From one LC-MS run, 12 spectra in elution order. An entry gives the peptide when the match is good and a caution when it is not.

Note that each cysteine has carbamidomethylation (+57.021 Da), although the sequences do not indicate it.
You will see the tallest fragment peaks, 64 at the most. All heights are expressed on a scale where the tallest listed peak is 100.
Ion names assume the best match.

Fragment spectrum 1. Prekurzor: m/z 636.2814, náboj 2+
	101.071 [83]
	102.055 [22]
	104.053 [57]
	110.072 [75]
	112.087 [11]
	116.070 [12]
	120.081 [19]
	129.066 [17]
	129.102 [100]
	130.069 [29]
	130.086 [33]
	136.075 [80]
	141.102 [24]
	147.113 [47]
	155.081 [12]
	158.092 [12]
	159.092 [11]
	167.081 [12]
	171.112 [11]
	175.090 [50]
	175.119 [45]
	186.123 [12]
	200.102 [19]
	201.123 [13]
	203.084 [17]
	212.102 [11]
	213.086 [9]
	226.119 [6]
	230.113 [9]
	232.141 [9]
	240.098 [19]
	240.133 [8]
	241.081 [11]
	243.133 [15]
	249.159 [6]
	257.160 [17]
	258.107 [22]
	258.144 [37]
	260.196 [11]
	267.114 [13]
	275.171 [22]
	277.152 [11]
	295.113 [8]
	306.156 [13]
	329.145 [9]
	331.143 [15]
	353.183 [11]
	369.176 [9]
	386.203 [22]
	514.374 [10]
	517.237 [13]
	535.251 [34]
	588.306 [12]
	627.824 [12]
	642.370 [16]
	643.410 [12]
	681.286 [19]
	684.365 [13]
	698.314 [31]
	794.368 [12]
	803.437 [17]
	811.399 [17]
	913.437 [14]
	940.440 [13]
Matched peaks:
* 129.102 = y1-H2O
* 101.071 = imm(Q)
* 136.075 = imm(Y)
* 104.053 = imm(M)
* 175.090 = a2
* 147.113 = y1
* 258.144 = y2-NH3
* 535.251 = y4
* 130.086 = y1-NH3
* 698.314 = y5
* 386.203 = y3-H2O
* 275.171 = y2
* 102.055 = imm(E)
* 681.286 = y5-NH3
* 811.399 = y6
* 257.160 = y2-H2O
* 203.084 = b2
* 331.143 = b3
* 940.440 = y7
* 517.237 = y4-H2O
* 794.368 = y6-NH3
* 329.145 = internal-AQE
Proposed peptides:
1. MAQELYMEQK at M+1 (prob. 0.60)
2. MAQ[Deamidated]ELYMEQK (prob. 0.30)

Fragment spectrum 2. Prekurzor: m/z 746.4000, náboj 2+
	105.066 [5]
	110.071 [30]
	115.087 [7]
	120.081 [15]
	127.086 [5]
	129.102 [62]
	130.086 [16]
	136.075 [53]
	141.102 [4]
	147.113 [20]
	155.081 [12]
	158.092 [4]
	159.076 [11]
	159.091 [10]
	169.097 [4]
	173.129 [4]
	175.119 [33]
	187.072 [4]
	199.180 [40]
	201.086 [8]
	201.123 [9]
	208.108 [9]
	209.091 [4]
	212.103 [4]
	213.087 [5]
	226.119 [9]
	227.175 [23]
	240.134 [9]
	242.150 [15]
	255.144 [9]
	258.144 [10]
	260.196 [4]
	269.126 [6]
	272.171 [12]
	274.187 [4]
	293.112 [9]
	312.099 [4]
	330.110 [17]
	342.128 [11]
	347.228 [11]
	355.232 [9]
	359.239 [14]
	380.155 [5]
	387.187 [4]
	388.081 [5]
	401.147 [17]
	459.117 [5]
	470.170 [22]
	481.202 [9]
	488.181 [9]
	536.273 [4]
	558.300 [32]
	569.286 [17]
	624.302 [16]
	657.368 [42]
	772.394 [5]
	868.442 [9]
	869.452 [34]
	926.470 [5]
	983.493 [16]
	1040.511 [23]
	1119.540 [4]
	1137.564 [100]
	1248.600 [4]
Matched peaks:
* 1137.564 = y13
* 657.368 = y7
* 199.180 = a2
* 869.452 = y9
* 175.119 = y1
* 558.300 = y6
* 227.175 = b2
* 1040.511 = y12
* 569.286 = y13^2+
* 983.493 = y11
* 242.150 = internal-LQ
* 272.171 = y2
* 155.081 = internal-PG
* 159.076 = internal-GT
* 258.144 = internal-VGT
* 255.144 = y2-NH3
* 226.119 = internal-QP
* 240.134 = internal-VGT-H2O
* 481.202 = internal-PGGGPD
* 355.232 = b3
* 269.126 = internal-PGGG
* 772.394 = y8
* 127.086 = internal-PG-CO
* 926.470 = y10
* 213.087 = internal-PD
* 1248.600 = y14-NH3
* 169.097 = internal-AP
* 212.103 = internal-PGG
* 141.102 = internal-AP-CO
* 158.092 = y1-NH3
Proposed peptides:
1. LLQPGGGPDVGTGAPR (prob. 0.99)

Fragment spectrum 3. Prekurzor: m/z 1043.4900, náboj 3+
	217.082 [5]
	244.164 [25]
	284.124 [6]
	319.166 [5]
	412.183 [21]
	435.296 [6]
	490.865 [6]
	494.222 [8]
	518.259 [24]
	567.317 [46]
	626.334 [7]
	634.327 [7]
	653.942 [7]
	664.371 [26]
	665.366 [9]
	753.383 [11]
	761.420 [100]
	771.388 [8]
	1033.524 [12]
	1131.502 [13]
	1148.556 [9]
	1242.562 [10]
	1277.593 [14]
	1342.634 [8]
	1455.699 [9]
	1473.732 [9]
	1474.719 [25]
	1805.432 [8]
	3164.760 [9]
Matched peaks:
* 761.420 = y7
* 567.317 = y5
* 664.371 = y6
* 244.164 = y2
* 518.259 = internal-PPPPE
* 412.183 = internal-PGEQ
* 1277.593 = y12
* 1033.524 = y10
* 1473.732 = y14
* 1455.699 = y14-H2O
* 1148.556 = y11
* 284.124 = internal-EPG
* 217.082 = a2
Proposed peptides:
1. DEPGEQVELKEEAEAPVEDGSQPPPPEPK at M+1 (prob. 0.85)
2. other (prob. 0.15)

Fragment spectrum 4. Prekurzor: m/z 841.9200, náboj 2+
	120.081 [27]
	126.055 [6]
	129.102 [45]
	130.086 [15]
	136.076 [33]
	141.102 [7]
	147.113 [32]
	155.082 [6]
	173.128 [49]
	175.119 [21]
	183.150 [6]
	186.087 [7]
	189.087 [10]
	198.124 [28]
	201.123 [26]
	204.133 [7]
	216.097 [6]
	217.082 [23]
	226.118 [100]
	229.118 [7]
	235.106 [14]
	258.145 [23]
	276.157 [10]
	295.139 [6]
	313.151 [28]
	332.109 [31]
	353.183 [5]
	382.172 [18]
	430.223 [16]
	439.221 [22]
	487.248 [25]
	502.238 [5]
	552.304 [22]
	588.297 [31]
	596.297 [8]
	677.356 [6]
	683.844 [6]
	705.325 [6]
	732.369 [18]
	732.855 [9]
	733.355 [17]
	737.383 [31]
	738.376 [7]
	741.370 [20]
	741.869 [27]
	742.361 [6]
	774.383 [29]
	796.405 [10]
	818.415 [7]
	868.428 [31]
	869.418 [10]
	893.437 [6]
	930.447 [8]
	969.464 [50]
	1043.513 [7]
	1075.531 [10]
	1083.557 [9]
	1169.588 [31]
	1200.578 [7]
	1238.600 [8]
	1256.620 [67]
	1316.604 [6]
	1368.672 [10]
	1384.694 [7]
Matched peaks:
* 226.118 = internal-PQ
* 1256.620 = y11
* 969.464 = y8
* 173.128 = a2
* 129.102 = y1-H2O
* 136.076 = imm(Y)
* 147.113 = y1
* 737.383 = y6
* 1169.588 = y10
* 868.428 = y7
* 313.151 = internal-PQS
* 198.124 = internal-PQ-CO
* 741.869 = y13^2+ iso1
* 201.123 = b2
* 258.145 = y2-H2O
* 552.304 = y4
* 439.221 = y3
* 741.370 = y13^2+
* 732.369 = y13-H2O^2+
* 733.355 = y13-NH3^2+ iso1
* 130.086 = y1-NH3
* 276.157 = y2
* 732.855 = y13-NH3^2+
* 1238.600 = y11-H2O
* 1384.694 = y12
* 186.087 = internal-GQ
* 216.097 = internal-QS
* 683.844 = y12-H2O^2+
* 295.139 = internal-PQS-H2O
Proposed peptides:
1. TVPQSSLTMGQLYEK at M+1 (prob. 0.65)
2. TVPQ[Deamidated]SSLTMGQLYEK (prob. 0.25)

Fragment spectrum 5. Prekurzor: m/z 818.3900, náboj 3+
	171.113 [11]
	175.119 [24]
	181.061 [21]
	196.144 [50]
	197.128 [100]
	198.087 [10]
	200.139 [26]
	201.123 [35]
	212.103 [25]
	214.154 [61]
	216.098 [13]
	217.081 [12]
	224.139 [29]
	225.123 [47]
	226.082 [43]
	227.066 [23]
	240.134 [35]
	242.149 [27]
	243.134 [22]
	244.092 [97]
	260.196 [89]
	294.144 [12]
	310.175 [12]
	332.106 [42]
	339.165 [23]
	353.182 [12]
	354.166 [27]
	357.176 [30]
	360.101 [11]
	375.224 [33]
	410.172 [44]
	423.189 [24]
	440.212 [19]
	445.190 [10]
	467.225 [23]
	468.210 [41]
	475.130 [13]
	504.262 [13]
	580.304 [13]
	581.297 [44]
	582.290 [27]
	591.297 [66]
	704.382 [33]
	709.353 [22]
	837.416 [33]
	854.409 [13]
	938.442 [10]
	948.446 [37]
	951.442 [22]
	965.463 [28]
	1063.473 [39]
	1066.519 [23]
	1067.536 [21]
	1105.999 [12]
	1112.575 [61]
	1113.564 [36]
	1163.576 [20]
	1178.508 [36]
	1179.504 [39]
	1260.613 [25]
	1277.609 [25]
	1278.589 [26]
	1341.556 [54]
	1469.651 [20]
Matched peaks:
* 244.092 = internal-EN
* 260.196 = y2
* 591.297 = y5
* 214.154 = a2
* 1341.556 = y11
* 225.123 = b2-NH3
* 581.297 = b5-NH3
* 226.082 = internal-EN-H2O
* 332.106 = internal-SED
* 468.210 = b4-NH3
* 1179.504 = y10 iso1
* 1063.473 = y9
* 948.446 = y8
* 1178.508 = y10
* 201.123 = internal-IS
* 704.382 = y6
* 375.224 = y3
* 837.416 = b7-H2O
* 357.176 = internal-LEN
* 224.139 = b2-H2O
* 965.463 = b8-H2O
* 354.166 = b3-NH3
* 242.149 = b2
* 339.165 = internal-LEN-H2O
* 467.225 = b4-H2O
* 243.134 = internal-LE
* 709.353 = b6-H2O
* 1469.651 = y12
* 216.098 = internal-EN-CO
* 475.130 = internal-DDED
* 580.304 = b5-H2O
* 504.262 = y4
* 1105.999 = y18^2+
* 353.182 = b3-H2O
* 217.081 = internal-SE
* 360.101 = internal-DDE
* 445.190 = internal-EDIS
Proposed peptides:
1. QLENLEQQKYDDEDISEDIK at M+1 (prob. 0.90)

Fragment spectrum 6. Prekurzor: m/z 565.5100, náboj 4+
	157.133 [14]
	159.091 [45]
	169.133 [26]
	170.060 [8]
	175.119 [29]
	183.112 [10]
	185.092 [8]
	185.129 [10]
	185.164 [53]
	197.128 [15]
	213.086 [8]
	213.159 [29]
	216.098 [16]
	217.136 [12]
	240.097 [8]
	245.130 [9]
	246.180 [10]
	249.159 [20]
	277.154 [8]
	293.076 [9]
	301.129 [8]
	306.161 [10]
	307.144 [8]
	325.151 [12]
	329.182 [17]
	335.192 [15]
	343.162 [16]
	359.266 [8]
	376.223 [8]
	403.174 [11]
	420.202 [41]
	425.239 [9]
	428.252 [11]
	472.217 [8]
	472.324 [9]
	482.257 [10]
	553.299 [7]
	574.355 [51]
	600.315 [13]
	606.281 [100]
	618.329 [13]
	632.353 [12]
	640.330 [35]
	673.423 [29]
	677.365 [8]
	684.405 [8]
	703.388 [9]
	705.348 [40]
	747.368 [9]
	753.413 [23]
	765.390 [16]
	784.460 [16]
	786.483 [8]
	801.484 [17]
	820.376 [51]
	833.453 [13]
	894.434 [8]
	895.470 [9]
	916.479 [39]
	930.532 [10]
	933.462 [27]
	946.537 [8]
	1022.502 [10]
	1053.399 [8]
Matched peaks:
* 606.281 = y4
* 820.376 = y6
* 159.091 = imm(W)
* 420.202 = y3
* 705.348 = y5
* 175.119 = y1
* 933.462 = y7
* 403.174 = y3-NH3
* 306.161 = y2
* 425.239 = internal-DPVL
* 185.092 = a2
* 213.086 = b2
Proposed peptides:
1. N[Deamidated]PDSHGYDKDPVLDVWNMR (prob. 0.85)
2. other (prob. 0.15)

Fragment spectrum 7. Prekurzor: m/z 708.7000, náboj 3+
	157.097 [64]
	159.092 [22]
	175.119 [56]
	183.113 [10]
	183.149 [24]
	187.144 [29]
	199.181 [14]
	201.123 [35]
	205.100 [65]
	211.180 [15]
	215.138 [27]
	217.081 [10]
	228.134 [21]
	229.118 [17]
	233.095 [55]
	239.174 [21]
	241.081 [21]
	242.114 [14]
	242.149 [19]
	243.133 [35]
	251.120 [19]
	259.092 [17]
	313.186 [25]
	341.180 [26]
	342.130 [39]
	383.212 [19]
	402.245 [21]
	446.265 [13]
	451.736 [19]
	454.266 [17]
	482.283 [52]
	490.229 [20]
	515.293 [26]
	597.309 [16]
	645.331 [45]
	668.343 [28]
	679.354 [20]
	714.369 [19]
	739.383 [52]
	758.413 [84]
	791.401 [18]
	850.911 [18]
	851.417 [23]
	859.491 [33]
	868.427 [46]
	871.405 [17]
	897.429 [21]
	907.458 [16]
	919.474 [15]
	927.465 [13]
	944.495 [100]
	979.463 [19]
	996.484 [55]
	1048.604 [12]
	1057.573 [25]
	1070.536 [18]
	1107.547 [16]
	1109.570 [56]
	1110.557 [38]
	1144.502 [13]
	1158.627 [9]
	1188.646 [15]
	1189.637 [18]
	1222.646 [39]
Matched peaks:
* 205.100 = a2
* 175.119 = y1
* 1109.570 = y10
* 996.484 = y9
* 233.095 = b2
* 482.283 = y4
* 739.383 = y7
* 868.427 = y8
* 1222.646 = y11
* 668.343 = y6
* 341.180 = internal-PSGV
* 490.229 = y9-NH3^2+
* 383.212 = y3
* 979.463 = y9-NH3
* 454.266 = internal-PSGVI
* 597.309 = y5
* 242.114 = internal-PSG
Proposed peptides:
1. TMIQSPSGVILQEAADVHAR at M+1 (prob. 0.85)
2. TMIQ[Deamidated]SPSGVILQEAADVHAR (prob. 0.05)

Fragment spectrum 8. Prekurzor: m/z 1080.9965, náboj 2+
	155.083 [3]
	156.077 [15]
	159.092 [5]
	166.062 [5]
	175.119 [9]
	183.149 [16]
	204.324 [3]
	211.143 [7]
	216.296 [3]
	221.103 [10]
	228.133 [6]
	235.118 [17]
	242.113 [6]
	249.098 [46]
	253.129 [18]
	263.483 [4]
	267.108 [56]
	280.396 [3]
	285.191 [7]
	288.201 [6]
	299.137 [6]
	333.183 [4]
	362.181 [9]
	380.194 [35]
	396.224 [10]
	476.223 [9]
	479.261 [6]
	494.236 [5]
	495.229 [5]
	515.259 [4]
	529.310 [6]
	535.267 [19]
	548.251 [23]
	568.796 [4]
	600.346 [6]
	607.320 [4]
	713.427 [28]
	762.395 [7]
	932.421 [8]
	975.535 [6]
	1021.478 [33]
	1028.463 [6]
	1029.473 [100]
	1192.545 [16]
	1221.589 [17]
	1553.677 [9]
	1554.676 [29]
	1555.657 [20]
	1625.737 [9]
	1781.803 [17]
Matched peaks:
* 267.108 = b2
* 249.098 = b2-H2O
* 380.194 = b3
* 1554.676 = y14 iso1
* 713.427 = y7
* 1221.589 = y11
* 476.223 = b4-H2O
* 362.181 = b3-H2O
* 1553.677 = y14
* 175.119 = y1
* 975.535 = y9
* 242.113 = internal-GPS
* 529.310 = y5
* 479.261 = y9-H2O^2+
* 600.346 = y6
* 288.201 = y2
* 494.236 = b4
* 607.320 = b5
Proposed peptides:
1. EHINLGCDMDFDIAGPSIR at M+1 (prob. 0.90)

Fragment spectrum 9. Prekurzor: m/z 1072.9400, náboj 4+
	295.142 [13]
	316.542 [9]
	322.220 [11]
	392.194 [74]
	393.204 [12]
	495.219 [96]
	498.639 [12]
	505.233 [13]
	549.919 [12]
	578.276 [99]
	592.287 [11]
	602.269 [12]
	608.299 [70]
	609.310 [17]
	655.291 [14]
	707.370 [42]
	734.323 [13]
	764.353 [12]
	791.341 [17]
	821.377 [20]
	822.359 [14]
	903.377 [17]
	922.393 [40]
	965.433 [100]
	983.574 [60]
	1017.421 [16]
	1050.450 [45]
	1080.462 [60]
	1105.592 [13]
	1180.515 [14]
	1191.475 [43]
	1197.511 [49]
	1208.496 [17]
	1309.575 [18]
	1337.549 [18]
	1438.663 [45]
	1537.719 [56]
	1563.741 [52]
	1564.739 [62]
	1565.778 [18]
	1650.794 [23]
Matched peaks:
* 965.433 = y8
* 578.276 = y4
* 392.194 = y3
* 1080.462 = y9
* 1197.511 = b10
* 1050.450 = b9
* 1191.475 = y10-NH3
* 922.393 = b8
* 821.377 = y6
* 1337.549 = y11
* 1208.496 = y10
* 791.341 = b7
* 295.142 = b2
* 734.323 = b6
* 764.353 = y5
* 602.269 = b5-H2O
Proposed peptides:
1. FFTSHNGMQFSTWDNDNDKFEGNCAEQDGSGWWMNK at M+1 (prob. 0.80)
2. other (prob. 0.20)

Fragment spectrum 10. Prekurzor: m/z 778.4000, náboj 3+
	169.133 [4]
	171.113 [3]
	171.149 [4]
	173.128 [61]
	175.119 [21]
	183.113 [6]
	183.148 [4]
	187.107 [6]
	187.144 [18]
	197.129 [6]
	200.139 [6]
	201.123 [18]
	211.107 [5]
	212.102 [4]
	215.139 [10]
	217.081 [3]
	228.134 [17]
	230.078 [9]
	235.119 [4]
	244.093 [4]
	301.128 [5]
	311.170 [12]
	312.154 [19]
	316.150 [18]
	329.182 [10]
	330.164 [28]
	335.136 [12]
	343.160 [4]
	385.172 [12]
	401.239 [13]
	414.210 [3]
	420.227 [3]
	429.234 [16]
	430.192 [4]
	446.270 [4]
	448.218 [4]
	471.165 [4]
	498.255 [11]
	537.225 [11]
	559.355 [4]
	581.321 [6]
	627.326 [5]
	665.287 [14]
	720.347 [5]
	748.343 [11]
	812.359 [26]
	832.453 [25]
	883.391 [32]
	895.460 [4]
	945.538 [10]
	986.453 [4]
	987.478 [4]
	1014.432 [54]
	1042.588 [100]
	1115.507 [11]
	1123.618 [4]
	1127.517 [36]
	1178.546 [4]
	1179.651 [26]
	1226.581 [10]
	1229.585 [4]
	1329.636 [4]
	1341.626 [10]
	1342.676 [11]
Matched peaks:
* 1042.588 = y10
* 173.128 = a2
* 330.164 = internal-SEL
* 1179.651 = y11
* 832.453 = y8
* 175.119 = y1
* 312.154 = internal-SEL-H2O
* 316.150 = b3
* 201.123 = b2
* 335.136 = internal-GYN
* 945.538 = y9
* 183.113 = b2-H2O
* 581.321 = y11-H2O^2+
* 895.460 = y16^2+
* 559.355 = y5
* 343.160 = internal-LDN
* 448.218 = internal-NLGY
* 430.192 = b4
* 446.270 = y4
* 414.210 = internal-LYH
Proposed peptides:
1. SLDNLGYNLYHPLGSELASIR at M+1 (prob. 0.80)
2. other (prob. 0.20)

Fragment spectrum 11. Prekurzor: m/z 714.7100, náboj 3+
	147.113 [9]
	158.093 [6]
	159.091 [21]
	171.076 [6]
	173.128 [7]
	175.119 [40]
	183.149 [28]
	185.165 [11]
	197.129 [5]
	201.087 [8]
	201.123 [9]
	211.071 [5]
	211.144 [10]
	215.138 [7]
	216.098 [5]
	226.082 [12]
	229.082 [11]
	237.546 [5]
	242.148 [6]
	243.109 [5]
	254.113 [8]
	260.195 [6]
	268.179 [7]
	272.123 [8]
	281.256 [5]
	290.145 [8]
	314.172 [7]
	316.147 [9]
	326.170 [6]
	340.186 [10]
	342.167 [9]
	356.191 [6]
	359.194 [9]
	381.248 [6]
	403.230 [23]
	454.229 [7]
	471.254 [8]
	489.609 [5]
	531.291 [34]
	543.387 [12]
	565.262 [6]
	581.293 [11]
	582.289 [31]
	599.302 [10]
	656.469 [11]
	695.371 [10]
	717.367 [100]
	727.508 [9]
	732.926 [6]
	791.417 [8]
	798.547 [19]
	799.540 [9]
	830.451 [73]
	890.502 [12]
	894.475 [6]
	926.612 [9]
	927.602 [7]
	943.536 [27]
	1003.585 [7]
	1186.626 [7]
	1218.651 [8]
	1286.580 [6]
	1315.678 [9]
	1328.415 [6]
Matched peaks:
* 717.367 = y5
* 830.451 = y6
* 175.119 = y1
* 531.291 = y4
* 183.149 = internal-LP-CO
* 943.536 = y7
* 403.230 = y3
* 159.091 = imm(W)
* 599.302 = b6-H2O
* 211.144 = internal-LP
* 340.186 = internal-PIE
* 1315.678 = y10
* 316.147 = internal-TVD
* 201.123 = internal-TV
* 290.145 = y2
* 272.123 = b3-H2O
* 173.128 = internal-TV-CO
* 1186.626 = y9
* 171.076 = b2-H2O
* 326.170 = internal-DLP
* 158.093 = y1-NH3
* 242.148 = internal-QL
Proposed peptides:
1. TSTVDLPIEN[Deamidated]QLLWQIDR (prob. 0.65)
2. TSTVDLPIENQ[Deamidated]LLWQIDR (prob. 0.35)

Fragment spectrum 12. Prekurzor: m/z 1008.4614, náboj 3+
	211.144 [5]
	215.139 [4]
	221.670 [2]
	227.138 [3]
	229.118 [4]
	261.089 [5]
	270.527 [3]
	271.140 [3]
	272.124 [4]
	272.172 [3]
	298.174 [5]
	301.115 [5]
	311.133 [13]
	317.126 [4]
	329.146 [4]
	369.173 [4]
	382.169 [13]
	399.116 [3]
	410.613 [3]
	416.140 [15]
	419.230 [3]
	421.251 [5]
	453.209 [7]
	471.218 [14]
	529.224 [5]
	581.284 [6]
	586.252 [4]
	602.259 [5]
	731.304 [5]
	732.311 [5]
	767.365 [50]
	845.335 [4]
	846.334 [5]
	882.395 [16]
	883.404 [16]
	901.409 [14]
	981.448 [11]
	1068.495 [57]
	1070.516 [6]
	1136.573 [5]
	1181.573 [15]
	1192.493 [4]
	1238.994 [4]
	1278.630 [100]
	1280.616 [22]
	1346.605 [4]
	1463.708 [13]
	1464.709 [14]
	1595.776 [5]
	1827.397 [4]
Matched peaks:
* 1278.630 = y10
* 1068.495 = y8
* 767.365 = y5
* 883.404 = b9-H2O
* 882.395 = y6
* 1181.573 = y9
* 416.140 = internal-N[Deamidated]GQD
* 901.409 = b9
* 471.218 = b5
* 1464.709 = y12 iso1
* 382.169 = b4-H2O
* 311.133 = b3-H2O
* 1463.708 = y12
* 981.448 = y7
* 453.209 = b5-H2O
* 581.284 = y4
* 211.144 = internal-PI
* 261.089 = internal-ME
* 298.174 = internal-PIS
* 731.304 = b7
* 301.115 = internal-N[Deamidated]GQ
* 602.259 = b6
* 421.251 = y3
* 229.118 = internal-LN[Deamidated]
* 329.146 = b3
* 317.126 = internal-MGQ
* 271.140 = internal-AQA
Proposed peptides:
1. EAQAAMEGLN[Deamidated]GQDLMGQPISVDWCFVR (prob. 0.70)
2. EAQAAMEGLNGQ[Deamidated]DLMGQPISVDWCFVR (prob. 0.15)
3. EAQAAMEGLNGQDLMGQPISVDWCFVR at M+1 (prob. 0.10)

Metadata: The sample was prepared from Homo sapiens. Experimental condition: material: colon mucosa biopsy (sigmoid); clinical group: ulcerative colitis (non-inflamed tissue); method: nanoLC C18, Q Exactive Plus, positive DDA, label-free. For digestion, trypsin was used. Peptides were fragmented with HCD.